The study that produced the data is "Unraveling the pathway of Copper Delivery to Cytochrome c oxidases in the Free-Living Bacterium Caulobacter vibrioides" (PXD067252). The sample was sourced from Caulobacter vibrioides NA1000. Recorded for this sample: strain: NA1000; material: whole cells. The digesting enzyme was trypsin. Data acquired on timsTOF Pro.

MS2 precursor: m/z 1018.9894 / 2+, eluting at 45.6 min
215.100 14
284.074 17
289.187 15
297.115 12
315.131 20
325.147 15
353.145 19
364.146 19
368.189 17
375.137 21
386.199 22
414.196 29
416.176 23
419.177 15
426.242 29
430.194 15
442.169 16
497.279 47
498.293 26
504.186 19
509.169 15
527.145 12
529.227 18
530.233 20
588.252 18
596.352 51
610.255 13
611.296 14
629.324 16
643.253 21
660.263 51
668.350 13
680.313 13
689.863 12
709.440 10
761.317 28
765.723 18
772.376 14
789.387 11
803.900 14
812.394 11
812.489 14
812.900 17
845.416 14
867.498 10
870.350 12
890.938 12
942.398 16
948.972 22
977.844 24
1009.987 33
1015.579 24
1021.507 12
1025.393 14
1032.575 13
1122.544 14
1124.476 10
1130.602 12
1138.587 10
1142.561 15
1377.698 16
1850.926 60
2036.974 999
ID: ADAGVDMTFDFGTLVAHAAK (99%)
Modified residues: none
Theoretical neutral mass: 2035.9673 Da
Precursor mass error: -1.5 ppm
Explained intensity: 67%
Backbone bonds with an ion: 12 of 19
Species: Caulobacter vibrioides
Observed mass: 2035.964 Da
Fragment matches: prec (2036.97) | y18 (1850.93) | y6 (596.35) | b7 (660.26) | y5 (497.28) | prec-18(2+) (1009.99) | b5 (414.20) | y4 (426.24) | b8 (761.32) | b4 (315.13) | b6 (529.23) | y15(2+) 13C (812.90) | y13 (1377.70) | y3 (289.19) | b4-18 (297.12) | y15(2+) (812.39) | y7 (709.44) | y9 (867.50)